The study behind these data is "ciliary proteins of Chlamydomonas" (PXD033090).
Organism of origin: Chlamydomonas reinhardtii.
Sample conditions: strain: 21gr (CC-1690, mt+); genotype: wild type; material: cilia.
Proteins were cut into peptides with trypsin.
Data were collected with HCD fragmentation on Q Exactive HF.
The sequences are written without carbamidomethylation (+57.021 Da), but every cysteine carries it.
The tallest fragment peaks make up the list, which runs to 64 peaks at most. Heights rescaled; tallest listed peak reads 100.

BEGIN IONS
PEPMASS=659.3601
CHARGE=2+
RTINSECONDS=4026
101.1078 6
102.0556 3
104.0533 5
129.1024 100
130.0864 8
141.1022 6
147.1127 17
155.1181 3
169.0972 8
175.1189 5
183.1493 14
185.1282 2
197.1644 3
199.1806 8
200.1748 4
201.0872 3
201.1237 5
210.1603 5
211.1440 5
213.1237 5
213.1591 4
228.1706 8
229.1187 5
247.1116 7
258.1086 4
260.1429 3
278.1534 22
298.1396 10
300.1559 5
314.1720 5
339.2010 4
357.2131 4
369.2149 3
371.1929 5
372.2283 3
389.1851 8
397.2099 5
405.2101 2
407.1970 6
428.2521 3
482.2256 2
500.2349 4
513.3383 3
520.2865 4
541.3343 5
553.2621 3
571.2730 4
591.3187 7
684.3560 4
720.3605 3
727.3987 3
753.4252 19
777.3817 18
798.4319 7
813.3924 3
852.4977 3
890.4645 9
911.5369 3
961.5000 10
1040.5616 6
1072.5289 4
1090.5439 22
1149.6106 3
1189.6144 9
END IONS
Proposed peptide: KVEALGEALEMK
Posterior probability: 99%
Monoisotopic mass: 1316.7010 Da; Explained intensity: 71%; Bonds covered: 11 of 11; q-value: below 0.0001; Observed mass: 1316.706 Da; Order not shown by the fragments: none
Ions assigned:
y1+: 147.1127
y2+: 278.1534
y3+: 407.1970
y5+: 591.3187
y6+: 720.3605
y7+: 777.3817
y8+: 890.4645
y9+: 961.5000
y10+: 1090.5439
y11+: 1189.6144
b2+: 228.1706
b3+: 357.2131
b4+: 428.2521
b5+: 541.3343
b7+: 727.3987
b8+: 798.4319
b10+: 1040.5616
y1-H2O+: 129.1024
y1-NH3+: 130.0864
y2-H2O+: 260.1429
y3-H2O+: 389.1851
y10-H2O+: 1072.5289
b2-H2O+: 210.1603
b2-NH3+: 211.1440
b3-H2O+: 339.2010
a1+: 101.1078
a2+: 200.1748
a5+: 513.3383
internal-AL: 185.1282
internal-EA: 201.0872
internal-VE-CO: 201.1237
internal-VE: 229.1187
internal-GEA: 258.1086
internal-VEA: 300.1559
internal-EAL: 314.1720
internal-EALG: 371.1929
Imm-E: 102.0556
Imm-M: 104.0533